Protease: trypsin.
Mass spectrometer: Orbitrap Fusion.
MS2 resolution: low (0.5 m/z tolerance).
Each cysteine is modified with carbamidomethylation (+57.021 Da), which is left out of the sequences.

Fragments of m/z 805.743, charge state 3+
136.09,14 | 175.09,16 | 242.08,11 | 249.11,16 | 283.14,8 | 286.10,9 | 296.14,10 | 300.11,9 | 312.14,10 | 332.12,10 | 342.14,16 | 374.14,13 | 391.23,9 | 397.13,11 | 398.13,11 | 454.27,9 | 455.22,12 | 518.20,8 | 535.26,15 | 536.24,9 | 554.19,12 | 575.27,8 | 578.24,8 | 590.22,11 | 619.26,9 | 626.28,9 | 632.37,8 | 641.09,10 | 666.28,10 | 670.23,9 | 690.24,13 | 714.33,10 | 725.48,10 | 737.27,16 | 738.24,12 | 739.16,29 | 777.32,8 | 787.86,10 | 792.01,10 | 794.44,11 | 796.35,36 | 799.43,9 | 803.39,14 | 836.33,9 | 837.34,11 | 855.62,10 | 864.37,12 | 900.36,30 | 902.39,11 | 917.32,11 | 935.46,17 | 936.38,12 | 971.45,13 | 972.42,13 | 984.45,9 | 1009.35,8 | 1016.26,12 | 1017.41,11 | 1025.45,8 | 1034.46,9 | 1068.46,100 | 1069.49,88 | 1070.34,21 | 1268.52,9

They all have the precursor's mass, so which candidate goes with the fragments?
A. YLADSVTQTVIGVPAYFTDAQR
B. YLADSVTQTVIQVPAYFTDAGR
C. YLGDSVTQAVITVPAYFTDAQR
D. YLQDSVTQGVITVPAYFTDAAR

The answer is C. Count of matched b and y ions: 11 for A, 5 for B, 16 for C and 4 for D.

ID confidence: 0.99
Peak annotations: 1068.46 is y9 | 900.36 is y7 | 935.46 is b9 | 737.27 is y6 | 249.11 is a2 | 175.09 is y1 | 136.09 is Y immonium | 374.14 is y3 | 971.45 is y8 | 936.38 is b9 isotope | 864.37 is b8 | 590.22 is y5 | 836.33 is a8 | 984.45 is y18++ | 1034.46 is b10 | 286.10 is y2-NH3 | 1268.52 is y11 | 518.20 is b5-H2O